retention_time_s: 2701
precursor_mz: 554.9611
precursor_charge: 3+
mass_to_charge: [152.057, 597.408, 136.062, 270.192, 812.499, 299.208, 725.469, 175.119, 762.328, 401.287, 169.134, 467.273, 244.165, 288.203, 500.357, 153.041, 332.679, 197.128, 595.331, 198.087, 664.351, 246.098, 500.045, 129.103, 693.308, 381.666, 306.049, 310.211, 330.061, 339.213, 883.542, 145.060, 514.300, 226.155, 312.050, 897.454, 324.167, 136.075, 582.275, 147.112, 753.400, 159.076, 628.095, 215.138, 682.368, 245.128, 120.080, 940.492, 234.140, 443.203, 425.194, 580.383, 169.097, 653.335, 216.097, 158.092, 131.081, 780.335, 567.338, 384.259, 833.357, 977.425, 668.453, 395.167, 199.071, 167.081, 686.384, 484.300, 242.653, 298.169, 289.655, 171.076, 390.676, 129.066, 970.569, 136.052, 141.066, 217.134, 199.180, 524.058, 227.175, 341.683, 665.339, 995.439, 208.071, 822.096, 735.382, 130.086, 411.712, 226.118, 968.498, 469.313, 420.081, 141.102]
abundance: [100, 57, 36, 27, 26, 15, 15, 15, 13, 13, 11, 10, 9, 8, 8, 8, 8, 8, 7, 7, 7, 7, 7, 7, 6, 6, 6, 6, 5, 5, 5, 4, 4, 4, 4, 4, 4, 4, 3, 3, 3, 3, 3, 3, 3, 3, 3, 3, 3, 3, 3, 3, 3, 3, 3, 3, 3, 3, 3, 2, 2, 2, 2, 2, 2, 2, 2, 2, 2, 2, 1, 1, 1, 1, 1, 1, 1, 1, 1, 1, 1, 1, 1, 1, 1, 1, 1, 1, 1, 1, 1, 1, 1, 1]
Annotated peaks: 129.066 int. GA, 131.081 int. SA-CO, 141.066 int. SA-H2O, 141.102 int. AP-CO, 145.060 int. SG, 158.092 y1-NH3, 159.076 int. SA, 169.097 int. AP, 169.134 int. PV-CO, 175.119 y1, 197.128 int. PV, 198.087 int. QS-H2O, 199.180 int. LL-CO, 216.097 int. QS, 226.118 int. GAP, 227.175 int. LL, 234.140 b4-H3PO4^2, 270.192 b2, 288.203 y2, 298.169 b5-H3PO4^2, 299.208 y5^2, 310.211 int. PVL, 339.213 b3-H3PO4, 341.683 b6-H3PO4^2, 381.666 b6-H2O^2, 384.259 y3-NH3, 390.676 b6^2, 401.287 y3, 467.273 b4-H3PO4, 500.357 y4, 580.383 y5-NH3, 595.331 b5-H3PO4, 597.408 y5, 668.453 y6, 682.368 b6-H3PO4, 693.308 b5, 725.469 y7, 753.400 b7-H3PO4, 762.328 b6-H2O, 780.335 b6, 812.499 y8, 833.357 b7-H2O, 883.542 y9, 897.454 b9-H3PO4, 968.498 b10-H3PO4, 970.569 y10, 977.425 b9-H2O, 995.439 b9
Best match: RLS(ph)QQSASGAPVLLR
Chance of being right: 99%
Mods: phosphorylation on S3; Molecular formula: C67H120N23O24P; Calculated mass: 1661.8614 Da; Precursor mass error: +0.0 ppm; Cleavages seen: 11 of 14; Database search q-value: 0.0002; From protein: Persulfide dioxygenase ETHE1, mitochondrial (Ethe1, Q9DCM0); Location: 12-26; Residues whose order the peaks leave open: R1-L2, S3-Q5

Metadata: Sample organism: Mus musculus. The study tests whether the Src inhibitor peptide TAT-Cx43266-283 acts against lung cancer brain metastasis, using cancer stem cells from the murine LLC lung cancer line in vitro and as intracranial implants in immunocompetent mice. Phosphoproteomics of cells or brain tumour tissue was used to find signalling pathways changed by the peptide. Experimental condition: extract: phosphopeptides (titanium dioxide enrichment). Digestion protease: trypsin. MS instrument: Q Exactive.